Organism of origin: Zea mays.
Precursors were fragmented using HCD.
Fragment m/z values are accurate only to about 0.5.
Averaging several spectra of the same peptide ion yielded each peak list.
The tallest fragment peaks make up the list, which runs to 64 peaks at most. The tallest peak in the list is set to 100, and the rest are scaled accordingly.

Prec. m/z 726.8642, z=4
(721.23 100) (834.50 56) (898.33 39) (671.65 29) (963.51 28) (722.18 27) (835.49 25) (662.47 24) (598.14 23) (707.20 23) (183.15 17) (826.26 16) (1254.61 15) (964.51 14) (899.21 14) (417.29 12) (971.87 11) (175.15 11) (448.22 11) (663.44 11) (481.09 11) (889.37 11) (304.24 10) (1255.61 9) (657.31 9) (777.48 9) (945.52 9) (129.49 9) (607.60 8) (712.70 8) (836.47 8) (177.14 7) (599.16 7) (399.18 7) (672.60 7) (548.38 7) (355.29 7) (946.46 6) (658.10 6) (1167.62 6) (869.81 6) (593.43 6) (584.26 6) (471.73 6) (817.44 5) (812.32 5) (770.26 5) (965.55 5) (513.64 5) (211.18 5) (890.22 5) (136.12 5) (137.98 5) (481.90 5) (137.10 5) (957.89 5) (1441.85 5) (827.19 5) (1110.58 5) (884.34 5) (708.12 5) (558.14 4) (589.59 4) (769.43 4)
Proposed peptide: KVGYNPDK(ac)IHFVPISGFEGDNMIER
Estimated confidence: 80%
Other candidates: K(ac)VGYNPDKIHFVPISGFEGDNMIER (confidence 15%)
The doubt is over which residue is modified.
Organism: Zea mays
Identified fragments, taking the likeliest candidate: 175.15: y1, 304.24: y2, 417.29: y3, 548.38: y4, 662.47: y5, 777.48: y6, 834.50: y7, 963.51: y8, 1110.58: y9, 1167.62: y10, 584.26: y10++, 1254.61: y11, 448.22: b4, 598.14: b10++, 671.65: b11++, 721.23: b12++, 481.09: b12+++, 769.43: b13++, 826.26: b14++, 869.81: b15++, 898.33: b16++, 971.87: b17++, 945.52: y8-H2O, 211.18: b2-NH3, 889.37: b16-H2O++ or b16-NH3++, 136.12: Y immonium, 663.44: y5 isotope, 835.49: y7 isotope, 964.51: y8 isotope, 1255.61: y11 isotope